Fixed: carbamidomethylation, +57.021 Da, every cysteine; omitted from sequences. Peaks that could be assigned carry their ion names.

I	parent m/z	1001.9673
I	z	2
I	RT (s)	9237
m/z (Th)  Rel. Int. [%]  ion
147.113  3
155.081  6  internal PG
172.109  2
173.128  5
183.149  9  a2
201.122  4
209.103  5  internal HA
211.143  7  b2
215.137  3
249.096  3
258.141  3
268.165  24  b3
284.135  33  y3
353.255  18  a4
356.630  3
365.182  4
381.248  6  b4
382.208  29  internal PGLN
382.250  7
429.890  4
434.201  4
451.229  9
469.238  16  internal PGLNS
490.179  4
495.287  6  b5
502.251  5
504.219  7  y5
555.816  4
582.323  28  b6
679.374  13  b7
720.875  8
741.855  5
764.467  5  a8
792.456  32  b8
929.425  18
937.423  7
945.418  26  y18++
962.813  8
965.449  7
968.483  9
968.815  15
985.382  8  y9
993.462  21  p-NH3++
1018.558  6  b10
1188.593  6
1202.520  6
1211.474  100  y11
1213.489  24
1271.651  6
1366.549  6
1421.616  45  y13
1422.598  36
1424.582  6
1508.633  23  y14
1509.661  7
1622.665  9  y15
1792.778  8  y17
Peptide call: IPGLNSPIPESCSFGYHAG
Chance of being right: 0.99
Modifications: only the fixed ones
Elemental formula: C89H131N23O28S
Error: -2.7 ppm
Matched intensity: 67%
Backbone bonds with an ion: 11 of 18
Source protein: Splicing factor 3B subunit 2 (SF3B2, Q13435)
Protein's organism: Homo sapiens
Observed mass: 2001.920 Da
Order not shown by the fragments: P9-E10, S11-F14, G15-Y16, H17-G19

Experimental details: The origin of the sample is Homo sapiens. Experimental condition: strain: K562; treatment: none (nuclear proteome); extract: nuclear extract, FASP digest; method: label-free, SAX fractionation; fraction: SAX pH 6. Note that fragmentation was by HCD.